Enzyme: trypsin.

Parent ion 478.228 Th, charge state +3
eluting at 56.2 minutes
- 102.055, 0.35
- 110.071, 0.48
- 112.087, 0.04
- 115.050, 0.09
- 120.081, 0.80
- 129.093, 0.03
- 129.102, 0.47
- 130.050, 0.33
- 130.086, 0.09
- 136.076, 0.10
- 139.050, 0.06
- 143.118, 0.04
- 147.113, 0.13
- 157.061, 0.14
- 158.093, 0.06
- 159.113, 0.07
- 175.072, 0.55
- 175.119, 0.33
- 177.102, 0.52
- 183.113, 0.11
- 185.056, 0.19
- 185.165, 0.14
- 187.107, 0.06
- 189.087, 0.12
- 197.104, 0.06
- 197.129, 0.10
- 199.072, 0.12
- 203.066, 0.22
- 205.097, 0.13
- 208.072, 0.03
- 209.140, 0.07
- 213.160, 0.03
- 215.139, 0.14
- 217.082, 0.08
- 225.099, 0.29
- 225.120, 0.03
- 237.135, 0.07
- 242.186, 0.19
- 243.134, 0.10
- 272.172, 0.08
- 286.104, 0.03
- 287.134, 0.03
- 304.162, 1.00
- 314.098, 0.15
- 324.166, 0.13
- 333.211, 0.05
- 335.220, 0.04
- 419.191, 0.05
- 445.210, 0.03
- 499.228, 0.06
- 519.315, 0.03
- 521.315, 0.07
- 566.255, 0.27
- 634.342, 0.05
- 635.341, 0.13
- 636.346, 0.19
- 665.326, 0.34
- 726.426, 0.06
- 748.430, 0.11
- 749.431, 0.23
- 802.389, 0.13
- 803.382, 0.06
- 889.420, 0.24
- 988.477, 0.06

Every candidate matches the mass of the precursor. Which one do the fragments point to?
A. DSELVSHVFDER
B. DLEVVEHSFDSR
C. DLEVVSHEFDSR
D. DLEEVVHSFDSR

Final answer: A, DSELVSHVFDER. Ion types: b and y; matched: 10 for A, 1 for B, 1 for C and 1 for D.

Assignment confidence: almost certain, 99%
Peak identities: 175.119 y1+, 304.162 y2+, 419.191 y3+, 566.255 y4+, 665.326 y5+, 802.389 y6+, 889.420 y7+, 445.210 y7++, 988.477 y8+, 203.066 b2+, 158.093 y1-NH3+, 287.134 y2-NH3+, 324.166 y5-H2O++, 185.056 b2-H2O+, 314.098 b3-H2O+, 175.072 a2+, 159.113 internal VS-CO, 185.165 internal LV-CO, 187.107 internal VS, 189.087 internal SE-CO, 197.104 internal SH-CO, 199.072 internal SE-H2O, 209.140 internal HV-CO, 213.160 internal LV, 215.139 internal EL-CO, 217.082 internal SE, 225.099 internal SH, 237.135 internal HV, 243.134 internal EL, 499.228 internal HVFD, 102.055 immonium E, 110.071 immonium H, 112.087 immonium R-NH3, 120.081 immonium F